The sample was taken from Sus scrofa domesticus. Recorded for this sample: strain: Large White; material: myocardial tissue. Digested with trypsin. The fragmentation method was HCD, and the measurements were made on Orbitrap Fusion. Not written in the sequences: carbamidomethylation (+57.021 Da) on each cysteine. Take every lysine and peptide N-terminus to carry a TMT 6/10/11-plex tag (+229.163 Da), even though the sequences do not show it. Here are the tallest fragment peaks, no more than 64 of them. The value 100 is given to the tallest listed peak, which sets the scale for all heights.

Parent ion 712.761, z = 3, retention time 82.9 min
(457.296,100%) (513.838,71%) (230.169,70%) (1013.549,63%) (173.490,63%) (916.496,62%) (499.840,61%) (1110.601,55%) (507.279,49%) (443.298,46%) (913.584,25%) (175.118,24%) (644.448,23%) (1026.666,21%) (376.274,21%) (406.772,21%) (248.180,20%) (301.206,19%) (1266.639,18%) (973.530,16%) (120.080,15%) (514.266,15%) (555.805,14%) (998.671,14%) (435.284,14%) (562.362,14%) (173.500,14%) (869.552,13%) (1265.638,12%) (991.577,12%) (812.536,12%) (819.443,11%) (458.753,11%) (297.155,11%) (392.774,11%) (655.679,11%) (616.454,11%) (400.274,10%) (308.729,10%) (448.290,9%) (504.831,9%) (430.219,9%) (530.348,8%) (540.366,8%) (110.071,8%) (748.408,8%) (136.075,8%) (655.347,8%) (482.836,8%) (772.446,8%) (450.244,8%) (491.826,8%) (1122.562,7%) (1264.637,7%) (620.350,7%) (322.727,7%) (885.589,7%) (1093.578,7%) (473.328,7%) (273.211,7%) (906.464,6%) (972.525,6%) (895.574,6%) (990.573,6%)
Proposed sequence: GKPATLPPPAQVQAFR (0.99)
Mods: only the fixed ones
Formula: C93[13C]8H164N24[15N]2O24
Bonds covered: 10 of 15
Measured neutral mass: 2135.261 Da
Order taken from the database: G1-K2, P3-A4, V12-F15
Fragment matches:
175.118 → y1
620.350 → y5
748.408 → y6
819.443 → y7
916.496 → y8
458.753 → y8++
1013.549 → y9
507.279 → y9++
1110.601 → y10
555.805 → y10++
644.448 → b2
322.727 → b2++
812.536 → b4
406.772 → b4++
913.584 → b5
457.296 → b5++
1026.666 → b6
513.838 → b6++
562.362 → b7++
1093.578 → y10-NH3
895.574 → b5-H2O
448.290 → b5-H2O++
504.831 → b6-H2O++
616.454 → a2
885.589 → a5
998.671 → a6
297.155 → internal PAQ
120.080 → Imm-F
230.169 → cleaved tag